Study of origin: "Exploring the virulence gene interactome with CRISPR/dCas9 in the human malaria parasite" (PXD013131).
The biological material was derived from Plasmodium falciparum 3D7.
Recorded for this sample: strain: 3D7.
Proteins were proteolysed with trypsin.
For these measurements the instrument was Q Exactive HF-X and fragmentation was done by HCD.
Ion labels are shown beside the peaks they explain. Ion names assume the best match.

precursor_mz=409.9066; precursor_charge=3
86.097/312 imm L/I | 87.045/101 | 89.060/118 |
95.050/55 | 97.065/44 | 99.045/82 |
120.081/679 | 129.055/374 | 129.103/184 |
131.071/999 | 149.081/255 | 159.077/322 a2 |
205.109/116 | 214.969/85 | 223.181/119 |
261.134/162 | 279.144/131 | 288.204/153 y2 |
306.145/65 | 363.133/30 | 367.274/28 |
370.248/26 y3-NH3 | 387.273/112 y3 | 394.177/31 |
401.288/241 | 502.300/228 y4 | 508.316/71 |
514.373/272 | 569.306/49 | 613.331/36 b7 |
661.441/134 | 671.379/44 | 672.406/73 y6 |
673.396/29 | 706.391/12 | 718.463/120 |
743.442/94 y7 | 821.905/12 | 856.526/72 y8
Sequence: DAGKIAGLDVLR, probability 0.99
Monoisotopic mass: 1226.6983 Da
Precursor mass error: -0.3 ppm
Share of listed intensity explained: 24%
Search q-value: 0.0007
Species: Plasmodium falciparum
Residues the ladder does not order: D1-K4, L11-R12